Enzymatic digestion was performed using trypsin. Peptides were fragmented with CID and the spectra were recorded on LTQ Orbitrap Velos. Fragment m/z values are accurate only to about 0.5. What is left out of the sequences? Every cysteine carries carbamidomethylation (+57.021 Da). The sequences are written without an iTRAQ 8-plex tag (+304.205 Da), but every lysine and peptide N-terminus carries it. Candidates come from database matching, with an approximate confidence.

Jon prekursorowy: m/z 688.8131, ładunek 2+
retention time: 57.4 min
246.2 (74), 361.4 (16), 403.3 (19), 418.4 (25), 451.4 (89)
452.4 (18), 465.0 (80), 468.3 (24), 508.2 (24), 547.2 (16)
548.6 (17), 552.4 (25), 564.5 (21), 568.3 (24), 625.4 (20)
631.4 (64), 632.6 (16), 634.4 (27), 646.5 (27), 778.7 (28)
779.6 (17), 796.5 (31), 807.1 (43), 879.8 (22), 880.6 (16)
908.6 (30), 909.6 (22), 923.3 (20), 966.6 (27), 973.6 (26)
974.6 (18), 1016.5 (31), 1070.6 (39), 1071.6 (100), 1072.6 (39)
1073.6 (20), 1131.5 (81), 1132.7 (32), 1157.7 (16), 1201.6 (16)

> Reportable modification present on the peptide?
No, none to report.

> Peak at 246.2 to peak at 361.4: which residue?
The two peaks differ by 115.2; this matches aspartate (D), residue mass 115.0.

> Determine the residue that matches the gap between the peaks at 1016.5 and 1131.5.
The match is aspartate (D): gap 115.0, residue mass 115.0.

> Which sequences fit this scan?
YLCCDDAR
Probability correct: 90%

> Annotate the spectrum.
b6	1131.5
y2	246.2
b6 M+1	1132.7
b5	1016.5
y6	796.5
b1	468.3
y3	361.4

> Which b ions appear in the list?
b1, b5 and b6.

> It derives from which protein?
Ras association (RalGDS/AF-6) and pleckstrin homology domains 1 (Raph1, A0A8I6A272, Rattus norvegicus), residues 537 to 544 (not unique: other genes encoding it, 1).

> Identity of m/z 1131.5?
The annotation at m/z 1131.5 is b6, which stands for the first 6 residues (YLCCDD), charge 1+.

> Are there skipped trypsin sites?
Missed sites: 0.